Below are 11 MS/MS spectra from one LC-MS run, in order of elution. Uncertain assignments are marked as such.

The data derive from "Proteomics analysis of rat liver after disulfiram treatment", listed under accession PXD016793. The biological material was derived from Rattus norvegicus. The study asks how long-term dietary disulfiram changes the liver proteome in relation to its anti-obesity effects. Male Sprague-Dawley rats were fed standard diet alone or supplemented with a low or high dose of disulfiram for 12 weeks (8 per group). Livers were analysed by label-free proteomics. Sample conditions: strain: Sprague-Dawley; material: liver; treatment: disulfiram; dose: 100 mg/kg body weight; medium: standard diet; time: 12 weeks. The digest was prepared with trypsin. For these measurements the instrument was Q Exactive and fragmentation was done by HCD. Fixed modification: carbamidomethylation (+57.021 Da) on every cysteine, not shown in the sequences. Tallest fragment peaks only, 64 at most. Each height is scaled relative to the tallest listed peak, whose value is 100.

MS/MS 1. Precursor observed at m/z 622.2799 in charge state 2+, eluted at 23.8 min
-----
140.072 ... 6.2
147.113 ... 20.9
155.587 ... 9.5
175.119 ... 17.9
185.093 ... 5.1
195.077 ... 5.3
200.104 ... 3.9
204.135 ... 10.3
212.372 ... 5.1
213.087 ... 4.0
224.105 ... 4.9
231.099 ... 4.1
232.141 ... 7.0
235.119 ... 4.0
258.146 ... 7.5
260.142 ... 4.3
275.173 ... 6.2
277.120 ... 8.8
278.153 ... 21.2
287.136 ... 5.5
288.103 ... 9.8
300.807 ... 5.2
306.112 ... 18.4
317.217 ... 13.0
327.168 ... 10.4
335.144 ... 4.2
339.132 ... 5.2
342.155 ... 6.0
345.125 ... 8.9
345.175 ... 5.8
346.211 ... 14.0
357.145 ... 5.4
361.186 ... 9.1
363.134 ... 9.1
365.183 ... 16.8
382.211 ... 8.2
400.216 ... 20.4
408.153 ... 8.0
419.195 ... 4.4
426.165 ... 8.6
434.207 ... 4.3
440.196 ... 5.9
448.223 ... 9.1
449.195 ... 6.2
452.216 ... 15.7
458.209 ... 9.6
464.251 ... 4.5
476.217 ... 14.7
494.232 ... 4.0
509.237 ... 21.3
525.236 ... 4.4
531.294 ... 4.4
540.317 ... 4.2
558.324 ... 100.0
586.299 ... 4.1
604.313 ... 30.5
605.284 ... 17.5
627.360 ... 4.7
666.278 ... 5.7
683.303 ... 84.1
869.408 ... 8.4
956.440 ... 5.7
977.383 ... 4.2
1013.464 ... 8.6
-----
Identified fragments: 175.119 -> y1, 335.144 -> y2, 449.195 -> y3, 683.303 -> y5, 342.155 -> y5++, 869.408 -> y7, 956.440 -> y8, 1013.464 -> y9, 231.099 -> b2, 666.278 -> y5-NH3, 213.087 -> b2-H2O, 357.145 -> b4-H2O
Call: ETGSSVPHNCR
Confidence in the match: near certain, 99%
Bonds covered: 7 of 10 | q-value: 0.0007 | Taxon: Rattus norvegicus

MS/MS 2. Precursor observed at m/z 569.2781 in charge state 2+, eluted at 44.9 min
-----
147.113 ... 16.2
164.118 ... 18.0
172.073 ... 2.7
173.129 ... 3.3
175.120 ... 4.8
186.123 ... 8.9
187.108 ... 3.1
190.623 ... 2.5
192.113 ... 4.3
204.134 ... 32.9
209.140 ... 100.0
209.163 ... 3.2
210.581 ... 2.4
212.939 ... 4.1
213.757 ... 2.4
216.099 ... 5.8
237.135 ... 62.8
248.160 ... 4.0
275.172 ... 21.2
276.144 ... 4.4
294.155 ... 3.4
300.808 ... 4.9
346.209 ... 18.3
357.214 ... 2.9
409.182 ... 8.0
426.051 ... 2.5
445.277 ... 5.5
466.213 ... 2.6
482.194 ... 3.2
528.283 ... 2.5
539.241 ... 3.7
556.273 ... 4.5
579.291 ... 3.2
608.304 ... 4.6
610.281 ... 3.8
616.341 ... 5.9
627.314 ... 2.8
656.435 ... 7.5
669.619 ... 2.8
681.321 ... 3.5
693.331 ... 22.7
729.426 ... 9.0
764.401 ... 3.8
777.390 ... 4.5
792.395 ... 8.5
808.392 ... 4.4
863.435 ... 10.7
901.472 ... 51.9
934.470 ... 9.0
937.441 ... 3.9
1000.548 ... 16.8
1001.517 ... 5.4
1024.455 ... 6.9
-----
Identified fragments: 147.113 -> y1, 248.160 -> y2, 608.304 -> y5, 808.392 -> y7, 937.441 -> y8, 1024.455 -> y9, 173.129 -> a2
Call: ISEAESLCTK
Confidence in the match: very likely, 90%
Bonds covered: 6 of 9 | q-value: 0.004 | Taxon: Rattus norvegicus
Probably mixed in: HVGDLGNVAAGK (2+, m/z 569.30): 204.134 -> y2, 237.135 -> b2, 275.172 -> y3, 294.155 -> b3, 346.209 -> y4, 409.182 -> b4, 445.277 -> y5, 579.291 -> b6, 616.341 -> y7, 693.331 -> b7, 729.426 -> y8, 792.395 -> b8, 863.435 -> b9, 901.472 -> y10, 934.470 -> b10

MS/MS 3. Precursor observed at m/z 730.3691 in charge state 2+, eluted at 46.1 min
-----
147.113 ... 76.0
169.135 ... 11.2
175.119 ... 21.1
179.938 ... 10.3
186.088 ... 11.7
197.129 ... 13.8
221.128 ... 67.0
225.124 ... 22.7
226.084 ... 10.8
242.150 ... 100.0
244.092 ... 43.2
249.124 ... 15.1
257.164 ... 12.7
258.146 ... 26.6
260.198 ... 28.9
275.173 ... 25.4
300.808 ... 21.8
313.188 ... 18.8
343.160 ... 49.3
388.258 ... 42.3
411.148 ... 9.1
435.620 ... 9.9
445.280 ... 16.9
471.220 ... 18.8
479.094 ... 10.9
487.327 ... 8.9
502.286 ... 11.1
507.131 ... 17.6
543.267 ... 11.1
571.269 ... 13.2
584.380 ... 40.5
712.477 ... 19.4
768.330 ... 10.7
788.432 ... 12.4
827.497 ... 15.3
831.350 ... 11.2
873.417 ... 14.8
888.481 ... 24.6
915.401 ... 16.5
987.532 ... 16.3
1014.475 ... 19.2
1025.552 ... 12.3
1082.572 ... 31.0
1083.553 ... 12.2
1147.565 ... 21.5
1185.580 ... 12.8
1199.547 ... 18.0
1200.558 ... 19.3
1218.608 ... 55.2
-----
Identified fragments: 147.113 -> y1, 275.173 -> y2, 388.258 -> y3, 487.327 -> y4, 584.380 -> y5, 712.477 -> y6, 827.497 -> y7, 987.532 -> y8, 1147.565 -> y9, 1218.608 -> y10, 242.150 -> b2, 313.188 -> b3, 1185.580 -> b10, 257.164 -> y2-H2O, 258.146 -> y2-NH3, 225.124 -> b2-NH3, 169.135 -> internal-PV-CO, 197.129 -> internal-PV
Call: LQACCDKPVLQK
Confidence in the match: very likely, 90%
Bonds covered: 10 of 11 | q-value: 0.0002 | Taxon: Rattus norvegicus

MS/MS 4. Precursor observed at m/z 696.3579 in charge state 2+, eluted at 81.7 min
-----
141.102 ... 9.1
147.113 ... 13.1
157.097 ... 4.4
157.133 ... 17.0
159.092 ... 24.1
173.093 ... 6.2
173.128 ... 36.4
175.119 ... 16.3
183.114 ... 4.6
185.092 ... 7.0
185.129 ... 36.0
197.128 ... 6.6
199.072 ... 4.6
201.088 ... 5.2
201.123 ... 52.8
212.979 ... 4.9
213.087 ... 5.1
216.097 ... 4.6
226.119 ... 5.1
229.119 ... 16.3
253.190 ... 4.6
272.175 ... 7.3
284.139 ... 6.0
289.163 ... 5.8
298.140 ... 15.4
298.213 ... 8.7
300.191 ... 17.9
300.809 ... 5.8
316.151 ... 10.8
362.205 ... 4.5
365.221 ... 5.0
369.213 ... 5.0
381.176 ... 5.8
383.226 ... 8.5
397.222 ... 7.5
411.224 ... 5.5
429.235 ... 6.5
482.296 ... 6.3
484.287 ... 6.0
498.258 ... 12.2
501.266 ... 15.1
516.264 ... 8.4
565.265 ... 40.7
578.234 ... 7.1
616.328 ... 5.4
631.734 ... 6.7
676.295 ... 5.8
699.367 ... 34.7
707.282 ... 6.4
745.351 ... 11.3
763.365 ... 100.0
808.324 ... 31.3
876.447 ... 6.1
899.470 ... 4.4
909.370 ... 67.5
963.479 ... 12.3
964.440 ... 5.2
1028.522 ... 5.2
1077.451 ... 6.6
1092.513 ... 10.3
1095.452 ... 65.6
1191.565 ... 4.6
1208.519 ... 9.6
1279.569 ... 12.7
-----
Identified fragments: 147.113 -> y1, 381.176 -> y3, 565.265 -> y5, 763.365 -> y7, 876.447 -> y8, 963.479 -> y9, 1092.513 -> y10, 201.123 -> b2, 300.191 -> b3, 429.235 -> b4, 516.264 -> b5, 501.266 -> y5-CH4SO, 699.367 -> y7-CH4SO, 745.351 -> y7-H2O, 1028.522 -> y10-CH4SO, 183.114 -> b2-H2O, 411.224 -> b4-H2O, 498.258 -> b5-H2O, 173.128 -> a2, 298.140 -> internal-VES-H2O, 316.151 -> internal-VES
Call: SLVESIPTPSM(ox)SK
Confidence in the match: near certain, 99%
Bonds covered: 8 of 12 | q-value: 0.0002
Probably mixed in: IAIWTTECENR (2+, m/z 696.83): 175.119 -> y1, 185.129 -> b2, 289.163 -> y2, 298.213 -> b3, 484.287 -> b4, 578.234 -> y4, 808.324 -> y6, 909.370 -> y7, 1095.452 -> y8, 1279.569 -> y10

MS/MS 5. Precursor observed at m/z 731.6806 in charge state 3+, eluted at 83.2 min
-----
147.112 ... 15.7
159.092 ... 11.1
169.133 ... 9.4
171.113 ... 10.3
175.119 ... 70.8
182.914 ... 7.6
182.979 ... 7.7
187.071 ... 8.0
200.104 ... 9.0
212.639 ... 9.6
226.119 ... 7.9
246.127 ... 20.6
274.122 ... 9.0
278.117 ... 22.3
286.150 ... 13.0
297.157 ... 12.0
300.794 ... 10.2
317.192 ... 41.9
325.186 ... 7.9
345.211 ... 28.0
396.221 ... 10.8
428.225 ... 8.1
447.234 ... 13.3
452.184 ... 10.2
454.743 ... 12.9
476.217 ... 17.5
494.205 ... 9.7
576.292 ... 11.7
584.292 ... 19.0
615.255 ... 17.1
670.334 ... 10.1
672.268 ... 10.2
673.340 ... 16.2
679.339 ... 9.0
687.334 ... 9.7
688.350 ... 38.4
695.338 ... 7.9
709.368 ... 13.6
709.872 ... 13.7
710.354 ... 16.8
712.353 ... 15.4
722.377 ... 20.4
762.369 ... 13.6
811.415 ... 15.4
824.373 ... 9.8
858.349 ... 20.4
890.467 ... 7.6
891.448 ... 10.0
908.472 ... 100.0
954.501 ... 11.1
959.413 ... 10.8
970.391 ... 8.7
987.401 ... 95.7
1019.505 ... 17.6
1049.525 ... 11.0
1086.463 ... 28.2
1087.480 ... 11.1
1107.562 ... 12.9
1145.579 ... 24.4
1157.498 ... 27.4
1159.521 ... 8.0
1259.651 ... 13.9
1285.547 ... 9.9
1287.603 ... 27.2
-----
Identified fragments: 147.112 -> y1, 447.234 -> y3, 584.292 -> y4, 712.353 -> y5, 811.415 -> y6, 908.472 -> y7, 454.743 -> y7++, 1107.562 -> y9, 187.071 -> b2, 452.184 -> b4, 615.255 -> b5, 672.268 -> b6, 858.349 -> b7, 987.401 -> b8, 494.205 -> b8++, 1086.463 -> b9, 1157.498 -> b10, 1285.547 -> b11, 695.338 -> y5-NH3, 891.448 -> y7-NH3, 1019.505 -> y8-NH3, 171.113 -> internal-VA, 200.104 -> internal-AQ, 226.119 -> internal-QP, 297.157 -> internal-AQP, 325.186 -> internal-QPV, 396.221 -> internal-VAQP, 576.292 -> internal-PVQHN, 762.369 -> internal-PVQHNW, 159.092 -> imm. W
Call: DAQHYGWEVAQPVQHNWK
Confidence in the match: near certain, 99%
Bonds covered: 14 of 17 | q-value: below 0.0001 | Taxon: Rattus norvegicus

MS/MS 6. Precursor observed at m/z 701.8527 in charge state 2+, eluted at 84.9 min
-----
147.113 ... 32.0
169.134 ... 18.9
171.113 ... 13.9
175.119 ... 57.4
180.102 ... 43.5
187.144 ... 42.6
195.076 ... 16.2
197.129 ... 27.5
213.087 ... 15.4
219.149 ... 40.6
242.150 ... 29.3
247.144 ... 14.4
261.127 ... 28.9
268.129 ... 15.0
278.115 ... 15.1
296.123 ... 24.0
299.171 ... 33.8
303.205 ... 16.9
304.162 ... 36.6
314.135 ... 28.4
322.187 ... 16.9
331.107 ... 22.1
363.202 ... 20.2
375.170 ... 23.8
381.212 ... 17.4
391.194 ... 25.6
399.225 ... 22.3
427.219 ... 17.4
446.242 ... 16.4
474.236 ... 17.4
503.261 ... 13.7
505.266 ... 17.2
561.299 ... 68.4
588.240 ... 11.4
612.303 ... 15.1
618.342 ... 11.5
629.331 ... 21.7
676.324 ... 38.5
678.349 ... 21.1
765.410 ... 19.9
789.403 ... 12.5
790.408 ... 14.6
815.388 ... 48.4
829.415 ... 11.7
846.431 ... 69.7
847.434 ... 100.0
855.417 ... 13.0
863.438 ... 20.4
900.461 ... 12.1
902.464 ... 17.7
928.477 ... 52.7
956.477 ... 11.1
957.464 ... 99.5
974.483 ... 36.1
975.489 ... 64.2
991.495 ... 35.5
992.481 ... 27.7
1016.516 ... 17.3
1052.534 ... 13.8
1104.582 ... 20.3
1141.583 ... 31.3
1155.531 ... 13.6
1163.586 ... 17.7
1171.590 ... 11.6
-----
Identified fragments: 175.119 -> y1, 304.162 -> y2, 446.242 -> y4, 900.461 -> y8, 261.127 -> b2, 503.261 -> b4, 957.464 -> b8, 197.129 -> b2-CH4SO
Call: LM(ox)LENDKPAAER
Confidence in the match: toss-up, 55%
Runners-up: IM(ox)NVIGEPIDER picked at isotope +1 - long shot, 20%

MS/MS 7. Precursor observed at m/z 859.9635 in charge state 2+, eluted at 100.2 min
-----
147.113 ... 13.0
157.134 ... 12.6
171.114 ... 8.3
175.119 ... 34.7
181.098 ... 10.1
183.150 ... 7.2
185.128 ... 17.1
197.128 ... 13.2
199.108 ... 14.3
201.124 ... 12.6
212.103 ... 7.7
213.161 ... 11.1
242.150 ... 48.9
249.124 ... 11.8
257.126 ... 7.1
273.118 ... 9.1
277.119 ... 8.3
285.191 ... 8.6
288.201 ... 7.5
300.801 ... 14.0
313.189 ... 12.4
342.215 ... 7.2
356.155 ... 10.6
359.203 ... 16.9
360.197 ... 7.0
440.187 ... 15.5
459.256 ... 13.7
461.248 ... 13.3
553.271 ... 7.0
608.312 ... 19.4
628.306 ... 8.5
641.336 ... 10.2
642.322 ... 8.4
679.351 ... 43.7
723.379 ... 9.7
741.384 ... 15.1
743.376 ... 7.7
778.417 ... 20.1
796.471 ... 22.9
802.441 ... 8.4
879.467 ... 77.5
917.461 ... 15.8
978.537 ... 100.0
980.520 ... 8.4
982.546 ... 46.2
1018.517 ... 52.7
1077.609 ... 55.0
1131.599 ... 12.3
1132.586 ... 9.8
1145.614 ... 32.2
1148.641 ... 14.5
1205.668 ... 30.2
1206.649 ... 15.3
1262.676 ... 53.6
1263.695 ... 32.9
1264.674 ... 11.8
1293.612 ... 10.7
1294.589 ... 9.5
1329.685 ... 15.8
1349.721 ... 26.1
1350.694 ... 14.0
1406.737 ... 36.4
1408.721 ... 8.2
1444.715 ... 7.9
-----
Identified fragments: 175.119 -> y1, 360.197 -> y3, 461.248 -> y4, 608.312 -> y5, 679.351 -> y6, 778.417 -> y7, 879.467 -> y8, 978.537 -> y9, 1077.609 -> y10, 1148.641 -> y11, 1205.668 -> y12, 1262.676 -> y13, 1349.721 -> y14, 1406.737 -> y15, 185.128 -> b2, 242.150 -> b3, 313.189 -> b4, 642.322 -> b9, 741.384 -> b10, 1131.599 -> y11-NH3, 553.271 -> b8-H2O, 723.379 -> b10-H2O, 157.134 -> a2, 285.191 -> a4, 171.114 -> internal-AV, 201.124 -> internal-VT, 249.124 -> internal-FT, 257.126 -> internal-AGAG, 273.118 -> internal-GAGS
Call: LAGAGSGGAVVTVAFTNAR
Confidence in the match: near certain, 99%
Bonds covered: 16 of 18 | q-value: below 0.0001 | Taxon: Rattus norvegicus

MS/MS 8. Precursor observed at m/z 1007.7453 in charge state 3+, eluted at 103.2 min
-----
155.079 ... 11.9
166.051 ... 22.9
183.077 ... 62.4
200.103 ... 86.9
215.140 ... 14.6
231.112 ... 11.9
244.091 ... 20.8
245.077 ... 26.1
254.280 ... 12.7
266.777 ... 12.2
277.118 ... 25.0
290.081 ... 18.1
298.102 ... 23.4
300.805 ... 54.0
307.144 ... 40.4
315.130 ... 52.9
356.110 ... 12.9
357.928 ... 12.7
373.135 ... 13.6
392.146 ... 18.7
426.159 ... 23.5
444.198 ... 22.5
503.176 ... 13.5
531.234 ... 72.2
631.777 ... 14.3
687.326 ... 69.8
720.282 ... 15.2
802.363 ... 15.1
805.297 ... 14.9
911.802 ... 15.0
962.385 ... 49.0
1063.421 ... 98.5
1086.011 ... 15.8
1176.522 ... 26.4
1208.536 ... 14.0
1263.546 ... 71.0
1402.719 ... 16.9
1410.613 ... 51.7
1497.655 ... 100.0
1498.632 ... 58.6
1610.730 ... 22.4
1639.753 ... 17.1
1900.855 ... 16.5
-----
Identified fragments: 307.144 -> y2, 444.198 -> y3, 531.234 -> y4, 687.326 -> y6, 802.363 -> y7, 962.385 -> y8, 1063.421 -> y9, 1176.522 -> y10, 1263.546 -> y11, 1410.613 -> y12, 1497.655 -> y13, 1610.730 -> y14, 200.103 -> b2, 315.130 -> b3, 720.282 -> b6, 183.077 -> b2-NH3, 298.102 -> b3-NH3, 426.159 -> b4-H2O, 215.140 -> internal-LT, 244.091 -> internal-QD, 245.077 -> internal-DE, 277.118 -> internal-EF, 290.081 -> internal-EC, 373.135 -> internal-QDE, 392.146 -> internal-DEF
Call: AQDEFECANGECISFSLTCDGVSHCK
Confidence in the match: near certain, 99%
Bonds covered: 15 of 25 | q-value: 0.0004 | Taxon: Rattus norvegicus

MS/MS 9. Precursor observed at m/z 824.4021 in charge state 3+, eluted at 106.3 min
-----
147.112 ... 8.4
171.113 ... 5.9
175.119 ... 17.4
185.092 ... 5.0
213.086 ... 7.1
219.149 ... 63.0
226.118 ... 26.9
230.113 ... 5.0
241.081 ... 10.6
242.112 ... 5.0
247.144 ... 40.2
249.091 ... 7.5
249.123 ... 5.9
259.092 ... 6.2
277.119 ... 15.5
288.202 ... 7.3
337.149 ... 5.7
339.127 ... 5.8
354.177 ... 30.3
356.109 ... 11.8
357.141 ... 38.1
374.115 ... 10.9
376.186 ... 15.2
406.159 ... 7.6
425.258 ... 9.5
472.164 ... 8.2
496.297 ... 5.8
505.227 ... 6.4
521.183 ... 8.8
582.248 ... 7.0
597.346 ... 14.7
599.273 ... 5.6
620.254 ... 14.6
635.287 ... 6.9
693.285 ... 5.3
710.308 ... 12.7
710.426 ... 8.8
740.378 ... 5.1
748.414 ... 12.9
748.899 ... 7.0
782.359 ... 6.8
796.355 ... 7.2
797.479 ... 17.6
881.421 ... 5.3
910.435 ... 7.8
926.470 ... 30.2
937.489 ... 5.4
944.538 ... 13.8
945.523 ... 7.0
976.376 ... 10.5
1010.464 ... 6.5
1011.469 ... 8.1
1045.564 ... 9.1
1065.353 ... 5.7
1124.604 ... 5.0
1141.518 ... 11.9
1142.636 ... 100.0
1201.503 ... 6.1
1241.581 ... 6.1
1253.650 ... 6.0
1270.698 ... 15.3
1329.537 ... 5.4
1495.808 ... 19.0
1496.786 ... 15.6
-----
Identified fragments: 175.119 -> y1, 288.202 -> y2, 425.258 -> y3, 496.297 -> y4, 597.346 -> y5, 710.426 -> y6, 797.479 -> y7, 944.538 -> y8, 1045.564 -> y9, 1142.636 -> y10, 1270.698 -> y11, 1495.808 -> y13, 748.414 -> y13++, 926.470 -> y17++, 247.144 -> b2, 376.186 -> b3, 505.227 -> b4, 620.254 -> b5, 976.376 -> b9, 1201.503 -> b11, 1329.537 -> b12, 1124.604 -> y10-H2O, 1253.650 -> y11-NH3, 219.149 -> a2, 185.092 -> internal-DP-CO, 213.086 -> internal-DP, 226.118 -> internal-PQ, 241.081 -> internal-EE-H2O, 242.112 -> internal-PGS, 249.123 -> internal-TF, 259.092 -> internal-EE, 277.119 -> internal-FE, 354.177 -> internal-PQQ, 357.141 -> internal-DPGS, 406.159 -> internal-FEE, 521.183 -> internal-FEED, 582.248 -> internal-PGSDPQ
Call: VFEEDPGSDPQQPTFSLTAHLR
Confidence in the match: near certain, 99%
Bonds covered: 16 of 21 | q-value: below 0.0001 | Taxon: Rattus norvegicus

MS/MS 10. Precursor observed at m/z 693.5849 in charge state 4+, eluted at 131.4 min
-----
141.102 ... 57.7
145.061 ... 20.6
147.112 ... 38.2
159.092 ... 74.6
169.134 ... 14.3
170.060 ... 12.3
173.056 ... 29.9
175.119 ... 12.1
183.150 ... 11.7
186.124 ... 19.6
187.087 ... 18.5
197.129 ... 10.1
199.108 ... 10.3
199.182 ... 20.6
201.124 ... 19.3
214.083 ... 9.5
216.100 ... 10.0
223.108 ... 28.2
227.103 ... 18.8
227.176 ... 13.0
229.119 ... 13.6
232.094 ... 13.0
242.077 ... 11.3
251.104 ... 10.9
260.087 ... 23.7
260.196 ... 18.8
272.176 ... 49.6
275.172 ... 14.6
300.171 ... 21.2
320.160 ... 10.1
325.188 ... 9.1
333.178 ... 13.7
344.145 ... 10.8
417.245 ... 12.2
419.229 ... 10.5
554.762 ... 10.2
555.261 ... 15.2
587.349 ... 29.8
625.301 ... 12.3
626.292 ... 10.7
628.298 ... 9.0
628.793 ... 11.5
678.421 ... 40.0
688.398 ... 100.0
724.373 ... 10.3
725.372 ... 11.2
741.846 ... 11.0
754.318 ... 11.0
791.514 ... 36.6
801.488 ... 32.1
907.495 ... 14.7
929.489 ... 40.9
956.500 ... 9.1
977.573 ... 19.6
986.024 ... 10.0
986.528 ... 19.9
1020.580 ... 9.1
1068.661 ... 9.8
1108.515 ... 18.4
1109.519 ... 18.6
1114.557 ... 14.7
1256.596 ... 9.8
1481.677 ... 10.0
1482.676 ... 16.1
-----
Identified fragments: 147.112 -> y1, 260.196 -> y2, 678.421 -> y6, 791.514 -> y7, 977.573 -> y8, 1256.596 -> y23++, 173.056 -> b2, 260.087 -> b3, 242.077 -> b3-H2O, 145.061 -> a2, 232.094 -> a3, 320.160 -> internal-TAF, 419.229 -> internal-TAFV, 159.092 -> imm. W
Call: DGSYSAFGDHDGKGQGNTWLTAFVLK
Confidence in the match: very likely, 90%
Bonds covered: 7 of 25 | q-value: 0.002 | Taxon: Rattus norvegicus

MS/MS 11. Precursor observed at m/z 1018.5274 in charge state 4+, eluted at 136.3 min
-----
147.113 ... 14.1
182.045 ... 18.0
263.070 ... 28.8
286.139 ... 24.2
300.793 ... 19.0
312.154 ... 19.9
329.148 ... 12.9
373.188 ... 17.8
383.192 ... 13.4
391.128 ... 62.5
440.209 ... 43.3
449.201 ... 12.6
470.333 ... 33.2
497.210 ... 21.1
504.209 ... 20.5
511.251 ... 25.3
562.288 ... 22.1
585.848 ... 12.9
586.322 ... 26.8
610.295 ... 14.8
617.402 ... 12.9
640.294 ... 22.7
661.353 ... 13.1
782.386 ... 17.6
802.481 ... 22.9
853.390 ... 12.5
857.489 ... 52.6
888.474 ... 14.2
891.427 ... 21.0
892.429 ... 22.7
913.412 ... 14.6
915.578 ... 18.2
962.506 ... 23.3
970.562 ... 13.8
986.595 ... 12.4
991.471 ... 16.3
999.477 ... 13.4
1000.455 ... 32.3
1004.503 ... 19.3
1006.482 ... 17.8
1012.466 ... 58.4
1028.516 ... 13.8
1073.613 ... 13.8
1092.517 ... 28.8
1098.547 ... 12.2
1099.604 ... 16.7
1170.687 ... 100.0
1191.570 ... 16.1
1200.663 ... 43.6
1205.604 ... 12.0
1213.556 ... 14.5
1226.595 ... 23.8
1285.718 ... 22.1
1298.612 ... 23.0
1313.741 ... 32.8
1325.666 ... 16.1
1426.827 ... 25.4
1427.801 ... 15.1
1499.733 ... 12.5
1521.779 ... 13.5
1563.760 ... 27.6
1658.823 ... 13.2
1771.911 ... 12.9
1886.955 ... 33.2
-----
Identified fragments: 147.113 -> y1, 857.489 -> y7, 970.562 -> y8, 1099.604 -> y9, 1200.663 -> y10, 1313.741 -> y11, 1426.827 -> y12, 263.070 -> b2, 391.128 -> b3, 504.209 -> b4
Call: DM(ox)QLPTALWSGGKDWLADTSDINILLTEIPTLVYHK
Confidence in the match: very likely, 90%
Bonds covered: 10 of 35 | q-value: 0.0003 | Taxon: Rattus norvegicus